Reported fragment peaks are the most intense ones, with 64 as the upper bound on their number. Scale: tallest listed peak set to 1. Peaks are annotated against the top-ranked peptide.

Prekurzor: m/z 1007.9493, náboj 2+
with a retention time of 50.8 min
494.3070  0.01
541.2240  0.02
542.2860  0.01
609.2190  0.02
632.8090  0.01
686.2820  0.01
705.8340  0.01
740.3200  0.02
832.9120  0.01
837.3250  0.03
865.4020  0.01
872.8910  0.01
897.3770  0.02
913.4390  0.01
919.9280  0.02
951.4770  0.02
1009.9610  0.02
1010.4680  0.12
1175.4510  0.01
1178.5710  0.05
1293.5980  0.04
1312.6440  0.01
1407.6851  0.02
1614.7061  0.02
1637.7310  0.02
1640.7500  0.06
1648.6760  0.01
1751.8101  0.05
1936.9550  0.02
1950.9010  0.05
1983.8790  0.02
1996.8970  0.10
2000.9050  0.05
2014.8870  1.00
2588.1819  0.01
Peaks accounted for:
| m/z | ion |
|---|---|
| 494.31 | y4+ |
| 1178.57 | y10+ |
| 1293.60 | y11+ +D |
| 1640.75 | y14+ +M(ox)SL |
| 609.22 | b6+ |
| 837.33 | b8+ +LD |
| 2014.89 | p+ |
Match: DSATM(ox)SLDPEEEAEHPIK (90%)
Modified residues: oxidation on M5; Chemical formula: C83H131N21O35S; Intensity explained: 63%; Backbone bonds with an ion: 5 of 17; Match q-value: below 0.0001; Protein: Protein-glutamine gamma-glutamyltransferase E (TGM3, Q08188); Position in protein: 537-554; Observed mass: 2013.884 Da; Order not fixed by the main ion series: D1-T4, M5-S6, P9-E14, H15-K18

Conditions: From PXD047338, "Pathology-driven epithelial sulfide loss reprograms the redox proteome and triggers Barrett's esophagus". The material is from Homo sapiens. Sample details: material: esophageal biopsy. Digestion was done with trypsin. Run on timsTOF Pro 2.